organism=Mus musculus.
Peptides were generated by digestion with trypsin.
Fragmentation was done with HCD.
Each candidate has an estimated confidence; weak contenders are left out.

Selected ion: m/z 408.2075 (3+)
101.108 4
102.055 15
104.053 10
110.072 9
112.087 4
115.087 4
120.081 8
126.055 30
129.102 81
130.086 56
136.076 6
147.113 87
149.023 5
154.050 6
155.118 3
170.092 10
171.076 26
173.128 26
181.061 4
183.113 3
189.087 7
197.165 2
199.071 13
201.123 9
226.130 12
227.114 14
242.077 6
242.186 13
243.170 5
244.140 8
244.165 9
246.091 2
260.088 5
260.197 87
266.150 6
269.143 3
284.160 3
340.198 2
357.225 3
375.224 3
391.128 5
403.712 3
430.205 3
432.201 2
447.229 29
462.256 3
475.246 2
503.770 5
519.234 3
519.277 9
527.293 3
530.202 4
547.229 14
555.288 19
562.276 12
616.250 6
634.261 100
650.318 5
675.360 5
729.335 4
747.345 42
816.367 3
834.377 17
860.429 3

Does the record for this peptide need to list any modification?
No, none to report.

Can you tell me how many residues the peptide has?
11 residues long.

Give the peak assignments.
m/z 101.11: immonium K
m/z 102.06: a1
m/z 104.05: immonium M
m/z 112.09: immonium R-NH3
m/z 129.10: y1-H2O
m/z 130.09: y1-NH3
m/z 147.11: y1
m/z 189.09: a2
m/z 199.07: b2-H2O
m/z 242.08: GSD-H2O internal
m/z 242.19: y2-H2O
m/z 243.17: y2-NH3
m/z 260.09: GSD internal
m/z 260.20: y2
m/z 357.23: LSR internal
m/z 375.22: y3
m/z 391.13: MGSD internal
m/z 403.71: y7^2
m/z 432.20: SRMG internal
m/z 447.23: y8^2
m/z 462.26: y4
m/z 503.77: y9^2
m/z 519.28: y5
m/z 555.29: b5-H2O
m/z 650.32: y6

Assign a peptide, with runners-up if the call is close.
#1 ESLSRMGSDLK (almost certain)

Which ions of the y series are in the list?
y1, y2, y3, y4, y5, y6, y7, y8 and y9.

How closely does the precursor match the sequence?
The calculated value is m/z 408.2081, and the resulting error is -1.4 ppm.

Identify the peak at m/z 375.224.
The ion at m/z 375.224 is y3, corresponding to the last 3 residues (DLK), charge 1+.